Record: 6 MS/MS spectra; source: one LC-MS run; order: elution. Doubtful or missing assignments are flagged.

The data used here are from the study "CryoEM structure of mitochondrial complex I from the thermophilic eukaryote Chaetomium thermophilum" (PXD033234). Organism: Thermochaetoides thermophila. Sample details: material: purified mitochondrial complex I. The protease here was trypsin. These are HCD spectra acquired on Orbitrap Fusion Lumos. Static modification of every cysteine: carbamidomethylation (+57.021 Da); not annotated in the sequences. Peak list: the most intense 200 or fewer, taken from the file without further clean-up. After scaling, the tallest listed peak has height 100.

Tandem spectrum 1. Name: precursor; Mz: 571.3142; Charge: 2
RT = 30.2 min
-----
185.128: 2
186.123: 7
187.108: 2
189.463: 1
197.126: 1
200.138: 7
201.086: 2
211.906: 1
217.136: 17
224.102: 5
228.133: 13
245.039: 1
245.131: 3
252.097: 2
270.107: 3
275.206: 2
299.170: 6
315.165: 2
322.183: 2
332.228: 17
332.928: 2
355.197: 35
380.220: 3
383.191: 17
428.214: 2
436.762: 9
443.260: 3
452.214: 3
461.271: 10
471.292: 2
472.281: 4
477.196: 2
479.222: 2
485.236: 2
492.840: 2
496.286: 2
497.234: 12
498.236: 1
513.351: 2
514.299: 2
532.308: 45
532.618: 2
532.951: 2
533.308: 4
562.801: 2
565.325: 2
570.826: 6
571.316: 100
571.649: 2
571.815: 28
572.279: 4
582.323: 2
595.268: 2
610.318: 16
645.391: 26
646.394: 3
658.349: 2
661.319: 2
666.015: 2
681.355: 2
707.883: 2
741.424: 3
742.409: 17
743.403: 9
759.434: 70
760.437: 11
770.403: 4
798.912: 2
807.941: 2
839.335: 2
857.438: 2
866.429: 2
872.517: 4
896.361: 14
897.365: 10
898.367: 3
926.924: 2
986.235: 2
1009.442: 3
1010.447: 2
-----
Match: [-17.0265]-QSAINIAEGKK
Confidence in the match: 0.99
PTMs: cyclisation to pyroglutamate on the N-terminus
Calculated mass: 1140.6139 Da
Mass error: -0.0 ppm
Protein match: Prohibitin-like protein (CTHT_0041710, G0SAB8)
Protein positions: 264-274
Peak annotations: 185.128: int AI | 186.123: int GK | 200.138: int IN-CO | 201.086: int AE | 228.133: int IN | 252.097: b3-H2O | 270.107: b3 | 275.206: y2 | 299.170: int AIN | 315.165: int EGK | 332.228: y3 | 355.197: a4 | 380.220: y7 2+ | 383.191: b4 | 428.214: int NIAE | 436.762: y8 2+ | 443.260: y4-H2O | 461.271: y4 | 472.281: y9 2+ | 479.222: b5-H2O | 497.234: b5 | 498.236: b5 M+1 | 514.299: y5-H2O | 532.308: y5 | 533.308: y5 M+1 | 562.801: parent-NH3 2+ | 571.316: parent 2+ | 571.815: parent 2+ M+1 | 582.323: a6 | 610.318: b6 | 645.391: y6 | 646.394: y6 M+1 | 681.355: b7 | 741.424: y7-H2O | 742.409: y7-NH3 | 759.434: y7 | 760.437: y7 M+1 | 872.517: y8

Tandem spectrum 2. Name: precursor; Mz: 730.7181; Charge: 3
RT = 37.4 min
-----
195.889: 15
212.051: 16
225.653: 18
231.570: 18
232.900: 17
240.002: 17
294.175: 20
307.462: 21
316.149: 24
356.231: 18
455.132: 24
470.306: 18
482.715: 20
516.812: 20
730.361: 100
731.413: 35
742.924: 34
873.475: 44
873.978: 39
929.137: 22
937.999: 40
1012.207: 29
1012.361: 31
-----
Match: SDLENFVQEDKRQDLILK
Confidence in the match: 0.60
Not ruled out: none of these, 0.40
Peak annotations: 316.149: b3 | 742.924: y12 2+ | 873.475: y14 2+ | 873.978: y14 2+ M+1 | 937.999: y15 2+

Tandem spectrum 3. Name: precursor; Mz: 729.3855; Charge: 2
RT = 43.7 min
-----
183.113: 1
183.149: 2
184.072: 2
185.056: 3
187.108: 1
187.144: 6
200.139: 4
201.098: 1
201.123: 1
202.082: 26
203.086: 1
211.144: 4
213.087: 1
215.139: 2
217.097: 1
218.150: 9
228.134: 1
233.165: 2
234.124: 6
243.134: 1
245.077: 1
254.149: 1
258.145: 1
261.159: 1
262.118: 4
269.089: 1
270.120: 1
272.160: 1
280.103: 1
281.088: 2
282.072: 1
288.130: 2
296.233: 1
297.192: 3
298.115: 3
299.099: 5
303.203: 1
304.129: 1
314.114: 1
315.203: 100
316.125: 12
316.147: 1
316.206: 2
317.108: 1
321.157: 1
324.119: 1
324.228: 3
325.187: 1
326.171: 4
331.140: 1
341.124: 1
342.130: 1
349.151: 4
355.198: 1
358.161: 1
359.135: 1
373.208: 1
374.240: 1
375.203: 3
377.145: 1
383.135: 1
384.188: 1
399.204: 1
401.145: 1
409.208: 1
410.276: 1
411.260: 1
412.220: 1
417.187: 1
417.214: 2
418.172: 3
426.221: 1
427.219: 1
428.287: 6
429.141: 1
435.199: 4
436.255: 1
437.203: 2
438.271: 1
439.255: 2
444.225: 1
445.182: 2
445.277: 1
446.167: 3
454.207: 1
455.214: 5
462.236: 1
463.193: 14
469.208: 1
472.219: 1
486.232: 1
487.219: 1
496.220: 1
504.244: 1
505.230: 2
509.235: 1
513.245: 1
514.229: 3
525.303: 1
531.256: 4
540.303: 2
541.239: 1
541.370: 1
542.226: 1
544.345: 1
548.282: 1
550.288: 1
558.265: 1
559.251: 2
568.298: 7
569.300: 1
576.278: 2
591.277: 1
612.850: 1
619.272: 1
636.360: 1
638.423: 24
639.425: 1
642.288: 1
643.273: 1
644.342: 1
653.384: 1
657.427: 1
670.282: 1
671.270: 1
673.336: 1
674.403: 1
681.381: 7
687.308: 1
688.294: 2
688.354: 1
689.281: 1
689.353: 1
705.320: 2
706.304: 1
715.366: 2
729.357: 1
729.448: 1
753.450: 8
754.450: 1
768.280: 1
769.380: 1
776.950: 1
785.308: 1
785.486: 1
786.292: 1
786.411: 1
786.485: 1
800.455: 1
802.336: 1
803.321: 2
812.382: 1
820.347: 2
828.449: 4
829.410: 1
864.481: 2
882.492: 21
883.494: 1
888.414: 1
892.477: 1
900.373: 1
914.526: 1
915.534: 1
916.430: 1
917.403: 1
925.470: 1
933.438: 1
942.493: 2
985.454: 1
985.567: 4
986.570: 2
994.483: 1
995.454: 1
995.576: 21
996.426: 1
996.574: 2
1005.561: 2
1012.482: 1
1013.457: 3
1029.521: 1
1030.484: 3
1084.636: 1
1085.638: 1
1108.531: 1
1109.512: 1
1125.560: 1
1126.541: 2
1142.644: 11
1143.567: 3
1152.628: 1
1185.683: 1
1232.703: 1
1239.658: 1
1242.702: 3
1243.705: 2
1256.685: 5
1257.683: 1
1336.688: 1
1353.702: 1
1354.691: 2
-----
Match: NSNFLEDPLIPAK
Confidence in the match: 0.99
PTMs: none
Calculated mass: 1456.7562 Da
Mass error: +0.2 ppm
Protein match: Endonuclease (CTHT_0069470, G0SHB9)
Protein positions: 143-155
Peak annotations: 183.149: int PL-CO | 184.072: b2-H2O | 185.056: b2-NH3 | 200.139: y2-H2O | 201.123: y2-NH3 | 202.082: b2 | 203.086: b2 M+1 | 211.144: int PL | 213.087: int DP | 215.139: int LE-CO | 218.150: y2 | 233.165: int FL-CO | 234.124: int NF-CO | 243.134: int LE | 245.077: int ED | 261.159: int FL | 262.118: int NF | 288.130: a3 | 297.192: y3-H2O | 298.115: b3-H2O | 299.099: b3-NH3 | 315.203: y3 | 316.125: b3 | 316.206: y3 M+1 | 324.119: int EDP-H2O | 324.228: int PLI | 326.171: int DPL | 331.140: int SNF-H2O | 342.130: int EDP | 349.151: int SNF | 358.161: int LED | 375.203: int NFL | 410.276: y4-H2O | 411.260: y4-NH3 | 428.287: y4 | 435.199: a4 | 439.255: int DPLI | 445.182: b4-H2O | 446.167: b4-NH3 | 455.214: int LEDP | 462.236: int SNFL | 463.193: b4 | 504.244: int NFLE | 505.230: int FLED | 541.370: y5 | 548.282: a5 | 558.265: b5-H2O | 559.251: b5-NH3 | 576.278: b5 | 638.423: y6 | 639.425: y6 M+1 | 687.308: b6-H2O | 688.294: b6-NH3 | 705.320: b6 | 753.450: y7 | 754.450: y7 M+1 | 802.336: b7-H2O | 803.321: b7-NH3 | 820.347: b7 | 864.481: y8-H2O | 882.492: y8 | 883.494: y8 M+1 | 900.373: b8-NH3 | 917.403: b8 | 995.576: y9 | 996.574: y9 M+1 | 1012.482: b9-H2O | 1013.457: b9-NH3 | 1030.484: b9 | 1125.560: b10-H2O | 1126.541: b10-NH3 | 1142.644: y10 | 1143.567: b10 | 1239.658: y11-NH3 | 1256.685: y11 | 1257.683: y11 M+1

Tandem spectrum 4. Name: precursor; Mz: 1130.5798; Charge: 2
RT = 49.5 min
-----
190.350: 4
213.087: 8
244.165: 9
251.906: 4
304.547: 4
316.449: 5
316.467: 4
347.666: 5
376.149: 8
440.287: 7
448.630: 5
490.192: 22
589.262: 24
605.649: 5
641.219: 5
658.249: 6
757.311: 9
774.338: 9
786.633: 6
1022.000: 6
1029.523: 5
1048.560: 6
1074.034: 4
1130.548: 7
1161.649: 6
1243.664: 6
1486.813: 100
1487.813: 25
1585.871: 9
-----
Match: NAPDYNVPIDIATSTFTPVPK
Confidence in the match: 0.90
PTMs: none
Calculated mass: 2259.1423 Da
Mass error: +1.2 ppm
Protein match: NADH dehydrogenase [ubiquinone] iron-sulfur protein 4, mitochondrial (CTHT_0039340, G0S3Y7)
Protein positions: 59-79
Peak annotations: 213.087: int PD | 244.165: y2 | 376.149: int PDY | 440.287: y4 | 490.192: int PDYN | 589.262: int PDYNV | 658.249: b6-NH3 | 757.311: b7-NH3 | 774.338: b7 | 1029.523: y19-NH3 2+ | 1048.560: y10 | 1161.649: y11 | 1486.813: y14 | 1487.813: y14 M+1 | 1585.871: y15

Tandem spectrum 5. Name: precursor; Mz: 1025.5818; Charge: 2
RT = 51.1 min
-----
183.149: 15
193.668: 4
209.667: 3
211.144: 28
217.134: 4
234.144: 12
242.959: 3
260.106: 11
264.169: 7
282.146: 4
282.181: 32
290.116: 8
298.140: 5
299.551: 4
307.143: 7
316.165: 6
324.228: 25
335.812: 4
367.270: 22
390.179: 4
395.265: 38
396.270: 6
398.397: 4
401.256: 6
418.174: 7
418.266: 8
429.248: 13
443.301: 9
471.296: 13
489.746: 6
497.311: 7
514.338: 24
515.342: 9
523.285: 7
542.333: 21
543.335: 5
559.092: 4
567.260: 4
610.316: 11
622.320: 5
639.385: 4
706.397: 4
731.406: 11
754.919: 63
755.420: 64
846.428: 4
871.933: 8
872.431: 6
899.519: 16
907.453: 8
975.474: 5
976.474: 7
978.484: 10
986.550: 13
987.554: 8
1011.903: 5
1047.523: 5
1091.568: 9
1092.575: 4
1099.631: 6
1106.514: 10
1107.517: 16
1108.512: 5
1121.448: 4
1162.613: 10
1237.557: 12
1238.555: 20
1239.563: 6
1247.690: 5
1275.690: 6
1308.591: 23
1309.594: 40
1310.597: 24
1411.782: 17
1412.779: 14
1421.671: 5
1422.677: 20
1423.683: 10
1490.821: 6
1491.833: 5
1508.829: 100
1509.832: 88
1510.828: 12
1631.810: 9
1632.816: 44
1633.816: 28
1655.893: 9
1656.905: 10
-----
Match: APLLFPPSQLSPAEALALSK
Confidence in the match: 0.90
PTMs: none
Calculated mass: 2049.1510 Da
Mass error: -1.0 ppm
Protein match: ER membrane protein complex subunit 2 (CTHT_0066700, G0SGK9)
Protein positions: 2-21
Peak annotations: 234.144: y2 | 264.169: b3-H2O | 282.146: int PPS | 282.181: b3 | 298.140: int PAE | 324.228: int PLL | 367.270: a4 | 395.265: b4 | 396.270: b4 M+1 | 418.266: y4 | 471.296: int PLLF | 514.338: a5 | 515.342: a5 M+1 | 523.285: int PPSQL | 542.333: b5 | 543.335: b5 M+1 | 610.316: int PPSQLS | 639.385: b6 | 706.397: y14 2+ | 754.919: y15 2+ | 755.420: y15 2+ M+1 | 899.519: y9 | 986.550: y10 | 987.554: y10 M+1 | 1099.631: y11 | 1411.782: y14 | 1412.779: y14 M+1 | 1490.821: y15-H2O | 1491.833: y15-H2O M+1 | 1508.829: y15 | 1509.832: y15 M+1 | 1510.828: y15 M+2 | 1655.893: y16 | 1656.905: y16 M+1

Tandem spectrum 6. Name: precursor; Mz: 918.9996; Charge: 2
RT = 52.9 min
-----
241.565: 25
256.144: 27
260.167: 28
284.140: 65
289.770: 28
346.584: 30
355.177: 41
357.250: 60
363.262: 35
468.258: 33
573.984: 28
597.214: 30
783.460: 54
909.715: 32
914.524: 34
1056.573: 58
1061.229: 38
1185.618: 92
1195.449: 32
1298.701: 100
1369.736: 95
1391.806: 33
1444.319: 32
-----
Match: APWLAIECLPESLPLK
Confidence in the match: 0.90
PTMs: only the fixed ones
Calculated mass: 1835.9855 Da
Mass error: -0.5 ppm
Protein match: 3-hydroxyacyl-CoA dehydrogenase-like protein (CTHT_0034930, G0S6H4)
Protein positions: 188-203
Peak annotations: 256.144: int PW-CO | 284.140: int PW | 355.177: b3 | 357.250: y3 | 468.258: b4 | 783.460: y7 | 1056.573: y9 | 1185.618: y10 | 1298.701: y11 | 1369.736: y12